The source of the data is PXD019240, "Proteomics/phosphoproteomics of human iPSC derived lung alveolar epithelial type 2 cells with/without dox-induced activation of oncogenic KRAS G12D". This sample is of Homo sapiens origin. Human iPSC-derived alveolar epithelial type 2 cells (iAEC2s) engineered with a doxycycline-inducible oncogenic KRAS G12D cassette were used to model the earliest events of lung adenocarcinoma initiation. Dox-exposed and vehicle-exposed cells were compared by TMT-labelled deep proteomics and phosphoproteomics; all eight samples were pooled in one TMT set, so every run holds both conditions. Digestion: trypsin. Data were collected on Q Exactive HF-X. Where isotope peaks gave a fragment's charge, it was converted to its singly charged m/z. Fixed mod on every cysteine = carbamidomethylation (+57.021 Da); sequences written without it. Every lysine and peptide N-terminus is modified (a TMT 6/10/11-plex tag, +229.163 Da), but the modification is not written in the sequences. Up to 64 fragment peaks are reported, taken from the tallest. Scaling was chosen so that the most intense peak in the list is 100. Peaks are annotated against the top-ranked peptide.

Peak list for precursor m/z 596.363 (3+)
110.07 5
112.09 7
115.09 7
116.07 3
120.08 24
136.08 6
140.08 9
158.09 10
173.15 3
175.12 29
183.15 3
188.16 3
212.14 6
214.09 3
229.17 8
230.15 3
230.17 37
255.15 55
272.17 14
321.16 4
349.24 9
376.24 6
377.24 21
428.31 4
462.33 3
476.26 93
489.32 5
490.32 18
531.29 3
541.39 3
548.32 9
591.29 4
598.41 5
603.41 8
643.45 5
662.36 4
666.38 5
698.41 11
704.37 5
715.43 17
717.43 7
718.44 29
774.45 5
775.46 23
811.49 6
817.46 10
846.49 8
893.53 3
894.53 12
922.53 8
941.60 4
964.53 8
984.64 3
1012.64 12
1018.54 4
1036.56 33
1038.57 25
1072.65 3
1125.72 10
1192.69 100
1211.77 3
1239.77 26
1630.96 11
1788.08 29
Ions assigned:
m/z 175.12: y1 +R
m/z 548.32: y4 +PLY
m/z 662.36: y5 +N
m/z 846.49: y7 +AL
m/z 1072.65: y9 +II
m/z 715.43: b4
m/z 941.60: b6 +II
m/z 1012.64: b7 +A
m/z 1125.72: b8 +L
m/z 1239.77: b9 +N
m/z 158.09: y1-NH3
m/z 321.16: y2-NH3
m/z 531.29: y4-NH3
m/z 698.41: b4-NH3
m/z 811.49: b5-NH3
m/z 984.64: a7
m/z 1211.77: a9
m/z 112.09: imm. R-NH3
m/z 136.08: imm. Y
m/z 230.17: whole tag
Candidate peptides:
- TIRDIIALNPLYR	99%
Mods: only the fixed ones
Theoretical neutral mass: 1786.0668 Da
Bonds covered: 6 of 12
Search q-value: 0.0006
Protein: Lon protease homolog, mitochondrial (LONP1, P36776)
Position in protein: 299-311
Organism: Homo sapiens
Order taken from the database: T1-D4, P10-Y12